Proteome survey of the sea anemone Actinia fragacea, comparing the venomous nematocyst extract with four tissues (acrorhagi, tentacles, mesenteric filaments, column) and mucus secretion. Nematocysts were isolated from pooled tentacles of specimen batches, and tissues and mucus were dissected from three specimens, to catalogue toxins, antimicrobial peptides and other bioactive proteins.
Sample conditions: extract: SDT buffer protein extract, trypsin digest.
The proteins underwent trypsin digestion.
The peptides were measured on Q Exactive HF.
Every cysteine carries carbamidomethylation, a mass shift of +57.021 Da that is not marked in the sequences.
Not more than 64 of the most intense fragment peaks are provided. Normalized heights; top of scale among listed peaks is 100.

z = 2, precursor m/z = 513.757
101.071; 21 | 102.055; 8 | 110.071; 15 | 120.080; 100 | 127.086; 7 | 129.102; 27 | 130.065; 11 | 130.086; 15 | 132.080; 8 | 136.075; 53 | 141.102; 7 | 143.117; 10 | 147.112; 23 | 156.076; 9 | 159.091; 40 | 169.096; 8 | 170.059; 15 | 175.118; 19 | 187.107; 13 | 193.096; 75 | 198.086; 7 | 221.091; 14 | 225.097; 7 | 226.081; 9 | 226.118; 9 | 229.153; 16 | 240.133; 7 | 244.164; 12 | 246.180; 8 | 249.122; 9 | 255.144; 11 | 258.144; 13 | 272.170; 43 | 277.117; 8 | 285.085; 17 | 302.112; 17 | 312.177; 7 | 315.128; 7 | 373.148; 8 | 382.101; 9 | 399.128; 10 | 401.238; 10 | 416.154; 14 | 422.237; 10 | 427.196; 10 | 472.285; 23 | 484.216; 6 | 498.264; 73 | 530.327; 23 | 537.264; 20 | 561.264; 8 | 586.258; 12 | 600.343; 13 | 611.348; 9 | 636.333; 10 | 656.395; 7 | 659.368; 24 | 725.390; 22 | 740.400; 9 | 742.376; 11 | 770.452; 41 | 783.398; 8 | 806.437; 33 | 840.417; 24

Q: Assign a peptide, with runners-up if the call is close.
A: WDNIPEPR
Estimated probability: 99%

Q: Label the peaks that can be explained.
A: imm(E) at 102.055 | imm(W) at 159.091 | y1+ at 175.118 | y2-NH3+ at 255.144 | y2+ at 272.170 | b2+ at 302.112 | b3-NH3+ at 399.128 | b3+ at 416.154 | y4+ at 498.264 | y5+ at 611.348 | y6+ at 725.390 | y7+ at 840.417

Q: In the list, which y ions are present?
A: y1, y2, y4, y5, y6 and y7.

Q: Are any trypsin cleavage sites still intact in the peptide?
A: No missed cleavages.

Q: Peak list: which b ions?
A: b2 and b3.

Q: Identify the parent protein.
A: Metalloendopeptidase (LOC116293897, A0A6P8HLH9, Actinia tenebrosa), residues 176 to 183.